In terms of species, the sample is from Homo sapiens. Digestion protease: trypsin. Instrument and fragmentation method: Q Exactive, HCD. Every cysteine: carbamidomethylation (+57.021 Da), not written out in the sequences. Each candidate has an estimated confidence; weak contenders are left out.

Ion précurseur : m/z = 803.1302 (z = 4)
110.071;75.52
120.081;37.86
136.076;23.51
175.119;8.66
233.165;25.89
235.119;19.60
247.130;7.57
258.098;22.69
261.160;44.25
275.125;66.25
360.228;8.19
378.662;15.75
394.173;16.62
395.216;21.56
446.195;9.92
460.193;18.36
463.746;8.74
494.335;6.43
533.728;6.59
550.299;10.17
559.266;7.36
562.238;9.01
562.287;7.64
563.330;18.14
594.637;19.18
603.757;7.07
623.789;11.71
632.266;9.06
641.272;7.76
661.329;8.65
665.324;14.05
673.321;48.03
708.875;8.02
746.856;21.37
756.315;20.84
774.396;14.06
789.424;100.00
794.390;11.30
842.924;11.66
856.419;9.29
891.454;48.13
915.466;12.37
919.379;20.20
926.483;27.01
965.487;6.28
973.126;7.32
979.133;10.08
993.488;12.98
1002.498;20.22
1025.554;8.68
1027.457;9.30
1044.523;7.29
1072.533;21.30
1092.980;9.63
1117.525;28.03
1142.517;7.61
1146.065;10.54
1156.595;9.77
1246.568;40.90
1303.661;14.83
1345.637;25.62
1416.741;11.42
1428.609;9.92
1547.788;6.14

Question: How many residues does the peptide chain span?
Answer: 27 residues in total.

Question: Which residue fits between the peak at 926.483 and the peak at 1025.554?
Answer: The peaks are 99.071 apart, matching valine (V) with residue mass 99.068.

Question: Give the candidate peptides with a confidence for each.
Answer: HHHTDGAYFGTGFPHMLFMVHPEYRPK
Estimated confidence: 99%
Competing matches: none

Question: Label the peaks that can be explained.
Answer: 563.330 [y4], 789.424 [y6], 395.216 [y6^2], 926.483 [y7], 463.746 [y7^2], 1025.554 [y8], 1156.595 [y9], 1303.661 [y10], 1416.741 [y11], 708.875 [y11^2], 1547.788 [y12], 774.396 [y12^2], 842.924 [y13^2], 562.287 [y13^3], 891.454 [y14^2], 594.637 [y14^3], 993.488 [y16^2], 1072.533 [y18^2], 1146.065 [y19^2], 979.133 [y25^3], 275.125 [b2], 756.315 [b7], 378.662 [b7^2], 919.379 [b8], 460.193 [b8^2], 533.728 [b9^2], 562.238 [b10^2], 641.272 [b12^2], 1428.609 [b13], 1027.457 [b18^2], 1092.980 [b19^2], 1142.517 [b20^2], 394.173 [b3-H2O], 603.757 [b11-H2O^2], 632.266 [b12-H2O^2], 247.130 [a2], 233.165 [int LF-CO], 235.119 [int PH], 261.160 [int LF], 110.071 [imm(H)], 120.081 [imm(F)], 136.076 [imm(Y)]

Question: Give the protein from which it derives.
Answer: Casein kinase II subunit beta (CSNK2B, P67870), residues 151 to 177.